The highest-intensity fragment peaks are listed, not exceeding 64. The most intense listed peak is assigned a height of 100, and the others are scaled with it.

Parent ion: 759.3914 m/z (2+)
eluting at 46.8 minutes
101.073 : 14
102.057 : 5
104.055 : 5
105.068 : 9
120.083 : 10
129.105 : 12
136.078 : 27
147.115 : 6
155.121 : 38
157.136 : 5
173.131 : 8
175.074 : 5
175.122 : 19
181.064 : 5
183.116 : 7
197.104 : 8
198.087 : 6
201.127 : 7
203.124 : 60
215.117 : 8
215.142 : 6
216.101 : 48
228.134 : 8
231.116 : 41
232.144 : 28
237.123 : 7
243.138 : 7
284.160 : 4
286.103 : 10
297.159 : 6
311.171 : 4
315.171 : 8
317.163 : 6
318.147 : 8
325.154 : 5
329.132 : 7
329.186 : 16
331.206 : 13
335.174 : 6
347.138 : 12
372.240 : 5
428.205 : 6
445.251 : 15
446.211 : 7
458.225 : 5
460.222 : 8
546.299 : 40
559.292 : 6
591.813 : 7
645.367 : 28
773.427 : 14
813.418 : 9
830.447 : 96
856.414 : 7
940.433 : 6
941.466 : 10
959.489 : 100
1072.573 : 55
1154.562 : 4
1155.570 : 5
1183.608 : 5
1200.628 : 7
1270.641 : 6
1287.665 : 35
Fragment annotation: Imm-M (104.055); y1 (175.122); a2 (203.124); y2-NH3 (215.117); int(QV) (228.134); b2 (231.116); y2 (232.144); b3 (318.147); y3 (331.206); int(MSQ) (347.138); y4 (445.251); b4 (446.211); int(SQLE) (458.225); int(MSQL) (460.222); y5 (546.299); b5 (559.292); y11-H2O²⁺ (591.813); y6 (645.367); y7 (773.427); y8-NH3 (813.418); y8 (830.447); y9 (959.489); y10 (1072.573); y11-NH3 (1183.608); y11 (1200.628); y12-NH3 (1270.641); y12 (1287.665)
Possible identities:
- VMSQLEGQVTNVGR, probability 0.99
Elemental formula: C62H108N20O22S | Monoisotopic mass: 1516.7668 Da | Share of listed intensity explained: 64% | Backbone bonds with an ion: 12 of 13 | Species: Drosophila melanogaster | Residues the ladder does not order: V1-M2

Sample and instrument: Sample origin: Drosophila melanogaster. The proteins were cleaved with trypsin. Recorded with HCD fragmentation (instrument: Q Exactive).